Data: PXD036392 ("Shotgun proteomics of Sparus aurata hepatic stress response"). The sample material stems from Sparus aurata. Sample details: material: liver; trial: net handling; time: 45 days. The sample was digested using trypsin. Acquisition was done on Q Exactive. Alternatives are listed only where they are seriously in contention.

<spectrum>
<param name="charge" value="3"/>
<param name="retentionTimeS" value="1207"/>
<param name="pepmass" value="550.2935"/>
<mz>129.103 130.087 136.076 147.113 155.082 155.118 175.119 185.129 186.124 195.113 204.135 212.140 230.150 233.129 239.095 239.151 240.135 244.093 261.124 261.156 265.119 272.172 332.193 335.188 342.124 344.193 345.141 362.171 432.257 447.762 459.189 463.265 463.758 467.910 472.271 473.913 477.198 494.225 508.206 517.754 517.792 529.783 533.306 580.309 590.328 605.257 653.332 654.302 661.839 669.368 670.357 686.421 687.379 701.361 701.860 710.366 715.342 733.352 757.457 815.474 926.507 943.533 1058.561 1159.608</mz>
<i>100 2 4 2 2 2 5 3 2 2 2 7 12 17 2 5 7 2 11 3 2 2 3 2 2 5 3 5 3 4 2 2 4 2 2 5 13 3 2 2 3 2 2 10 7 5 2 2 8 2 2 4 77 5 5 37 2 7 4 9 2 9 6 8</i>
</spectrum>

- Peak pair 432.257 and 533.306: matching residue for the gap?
  The difference is 101.049, which corresponds to threonine (T), residue mass 101.048.

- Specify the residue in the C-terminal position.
  Arginine, R.

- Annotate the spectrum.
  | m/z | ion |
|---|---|
| 687.379 | y7 |
| 710.366 | y13^2 |
| 233.129 | int(PY-28) |
| 477.198 | int(PYTD) |
| 230.150 | b2 |
| 261.124 | int(PY) |
| 580.309 | y11^2 |
| 943.533 | y9 |
| 815.474 | y8 |
| 661.839 | y12^2 |
| 1159.608 | y11 |
| 733.352 | int(PYTDQK) |
| 590.328 | y6 |
| 212.140 | b2-18 |
| 1058.561 | y10 |
| 175.119 | y1 |
| 605.257 | int(PYTDQ) |
| 344.193 | y7^2 |
| 473.913 | y13^3 |
| 701.860 | y13-17^2 |
| 362.171 | int(PYT) |
| 701.361 | y13-18^2 |
| 136.076 | immonium Y |
| 463.758 | y9-17^2 |
| 345.141 | int(TDQ) |
| 432.257 | y4 |
| 463.265 | y9-18^2 |
| 926.507 | y9-17 |
| 533.306 | y5 |
| 669.368 | y7-18 |
| 335.188 | y7-18^2 |
| 155.082 | int(PG) |
| 244.093 | int(DQ) |
| 670.357 | y7-17 |
| 265.119 | int(YT) |
| 529.783 | y10^2 |
| 508.206 | int(YTDQ) |
| 653.332 | y12-17^2 |
| 472.271 | y9^2 |

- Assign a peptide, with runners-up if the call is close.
  * TKPYTDQKPGTSGLR 0.99